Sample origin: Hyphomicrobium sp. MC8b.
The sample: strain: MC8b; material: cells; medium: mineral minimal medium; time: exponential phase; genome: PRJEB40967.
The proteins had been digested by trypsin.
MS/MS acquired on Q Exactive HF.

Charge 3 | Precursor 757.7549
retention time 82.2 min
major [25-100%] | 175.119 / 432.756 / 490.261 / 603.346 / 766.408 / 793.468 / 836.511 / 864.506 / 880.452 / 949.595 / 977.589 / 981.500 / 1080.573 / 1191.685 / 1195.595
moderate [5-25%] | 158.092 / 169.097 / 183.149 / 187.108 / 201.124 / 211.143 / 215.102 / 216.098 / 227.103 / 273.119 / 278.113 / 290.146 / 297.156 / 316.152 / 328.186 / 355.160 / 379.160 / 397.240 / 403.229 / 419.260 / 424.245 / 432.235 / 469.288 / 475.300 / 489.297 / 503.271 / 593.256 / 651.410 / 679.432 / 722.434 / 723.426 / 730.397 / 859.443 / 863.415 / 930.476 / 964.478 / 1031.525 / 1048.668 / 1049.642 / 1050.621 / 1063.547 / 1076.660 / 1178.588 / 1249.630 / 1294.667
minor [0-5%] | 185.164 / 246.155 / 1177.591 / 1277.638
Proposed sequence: AAGLRPINALVDVTNYISLDR (secure)
PTMs: none | Formula: C100H167N29O31 | Mass error: +2.0 ppm | Explained intensity: 81% | Bond coverage: 14 of 20 | Stretches of unproven order: A1-R5, P6-N8
Ion assignments:
158.092 → y1-NH3
175.119 → y1
183.149 → int. PI-CO
187.108 → int. VD-CO
201.124 → int. VT
211.143 → int. PI
215.102 → int. VD
216.098 → int. TN
273.119 → y2-NH3
278.113 → int. NY
290.146 → y2
316.152 → int. DVT
328.186 → int. LVD
379.160 → int. TNY
397.240 → b8^2
403.229 → y3
424.245 → b9-NH3^2
432.756 → b9^2
469.288 → b5
489.297 → b10^2
490.261 → y4
603.346 → y5
766.408 → y6
793.468 → b8
836.511 → a9
864.506 → b9
880.452 → y7
949.595 → a10
964.478 → y8-NH3
977.589 → b10
981.500 → y8
1048.668 → a11
1063.547 → y9-NH3
1076.660 → b11
1080.573 → y9
1177.591 → y10-H2O
1191.685 → b12
1195.595 → y10
1277.638 → y11-NH3
1294.667 → y11